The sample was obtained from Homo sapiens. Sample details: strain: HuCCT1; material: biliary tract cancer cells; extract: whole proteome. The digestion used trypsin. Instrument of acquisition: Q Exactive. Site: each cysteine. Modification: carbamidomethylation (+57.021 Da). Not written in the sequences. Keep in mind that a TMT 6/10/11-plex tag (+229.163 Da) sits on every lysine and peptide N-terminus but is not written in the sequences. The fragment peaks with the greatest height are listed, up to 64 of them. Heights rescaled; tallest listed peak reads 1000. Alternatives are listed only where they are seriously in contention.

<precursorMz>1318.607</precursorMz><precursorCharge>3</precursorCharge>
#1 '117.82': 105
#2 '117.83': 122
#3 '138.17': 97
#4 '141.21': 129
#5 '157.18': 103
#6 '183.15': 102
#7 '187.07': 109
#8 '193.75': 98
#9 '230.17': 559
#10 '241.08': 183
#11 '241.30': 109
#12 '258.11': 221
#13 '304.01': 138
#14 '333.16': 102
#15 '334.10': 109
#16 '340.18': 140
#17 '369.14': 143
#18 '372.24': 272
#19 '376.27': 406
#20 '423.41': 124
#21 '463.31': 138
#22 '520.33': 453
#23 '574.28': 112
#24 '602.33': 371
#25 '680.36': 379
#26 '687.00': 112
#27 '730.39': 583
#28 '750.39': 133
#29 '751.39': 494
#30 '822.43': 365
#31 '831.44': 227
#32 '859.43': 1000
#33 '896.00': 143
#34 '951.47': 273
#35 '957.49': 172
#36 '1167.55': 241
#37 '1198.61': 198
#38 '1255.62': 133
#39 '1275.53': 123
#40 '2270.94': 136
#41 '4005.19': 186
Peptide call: AATEQEPLEGTEQTLDAEEEQEESEEAACGSK - 90%
Mods: only the fixed ones | Bonds covered: 14 of 31 | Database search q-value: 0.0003 | From protein: Activator of basal transcription 1 (ABT1, Q9ULW3) | Residues: 9-40 | Organism: Homo sapiens | Measured neutral mass: 3952.799 Da
What each peak is:
859.43 b6
730.39 b5
230.17 tag ion
751.39 y5
520.33 y3
376.27 y1
680.36 y4
602.33 b4
822.43 y6
951.47 y7
372.24 b2
1167.55 y9
831.44 a6
258.11 internal EQ
1198.61 b9
340.18 internal EPL
463.31 y2
1255.62 b10
187.07 internal EG